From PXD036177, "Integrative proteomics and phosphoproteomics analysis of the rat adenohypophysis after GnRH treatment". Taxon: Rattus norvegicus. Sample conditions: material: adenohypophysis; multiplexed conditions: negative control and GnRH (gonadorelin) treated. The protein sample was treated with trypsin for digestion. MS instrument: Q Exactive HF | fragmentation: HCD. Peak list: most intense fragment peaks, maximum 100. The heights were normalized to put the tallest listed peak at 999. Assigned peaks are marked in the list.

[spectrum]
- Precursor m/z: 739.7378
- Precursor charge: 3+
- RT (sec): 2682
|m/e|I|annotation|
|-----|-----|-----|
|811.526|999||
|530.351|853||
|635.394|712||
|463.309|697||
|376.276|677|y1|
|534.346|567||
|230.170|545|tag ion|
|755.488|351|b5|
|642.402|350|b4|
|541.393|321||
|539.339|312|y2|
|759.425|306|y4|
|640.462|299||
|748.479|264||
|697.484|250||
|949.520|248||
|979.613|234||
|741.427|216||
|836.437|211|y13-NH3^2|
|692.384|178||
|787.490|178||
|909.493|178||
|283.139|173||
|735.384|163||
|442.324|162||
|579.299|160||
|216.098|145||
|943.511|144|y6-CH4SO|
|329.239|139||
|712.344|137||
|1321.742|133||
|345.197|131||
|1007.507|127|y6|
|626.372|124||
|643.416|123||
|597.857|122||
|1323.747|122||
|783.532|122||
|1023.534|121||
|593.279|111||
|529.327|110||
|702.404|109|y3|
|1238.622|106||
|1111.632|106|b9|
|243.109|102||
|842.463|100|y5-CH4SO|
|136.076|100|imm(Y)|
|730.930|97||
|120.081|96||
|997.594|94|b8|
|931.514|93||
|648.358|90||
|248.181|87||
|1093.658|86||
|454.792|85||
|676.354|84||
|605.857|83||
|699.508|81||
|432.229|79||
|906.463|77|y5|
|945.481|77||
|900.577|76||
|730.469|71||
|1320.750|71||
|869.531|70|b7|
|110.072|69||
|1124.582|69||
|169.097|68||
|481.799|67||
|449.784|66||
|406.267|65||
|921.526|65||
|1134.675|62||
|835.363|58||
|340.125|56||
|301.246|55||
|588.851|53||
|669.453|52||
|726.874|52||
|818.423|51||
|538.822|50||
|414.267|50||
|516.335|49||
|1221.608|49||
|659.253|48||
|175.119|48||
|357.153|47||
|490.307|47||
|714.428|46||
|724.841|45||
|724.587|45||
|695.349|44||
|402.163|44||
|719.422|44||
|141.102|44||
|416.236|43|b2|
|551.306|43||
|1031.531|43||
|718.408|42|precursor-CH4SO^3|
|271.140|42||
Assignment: [TMT6plex]-GEILIGGQNVTM[Oxidation]GYYK[TMT6plex] [0.99]
Modifications: a TMT 6/10/11-plex tag on the N-terminus, oxidation on M12 and a TMT 6/10/11-plex tag on K16
Matched intensity: 24%
Backbone bonds with an ion: 12 of 15
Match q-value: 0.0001
Stretches of unproven order: G1-E2
Likely also present: [TMT6plex]-DSFLGSIPGK[TMT6plex] [z=2] - b2 432.23, y3 530.35, b3 579.30, b4 692.38, y5 730.47, y6 787.49, y7 900.58, b7 949.52, y9 1134.68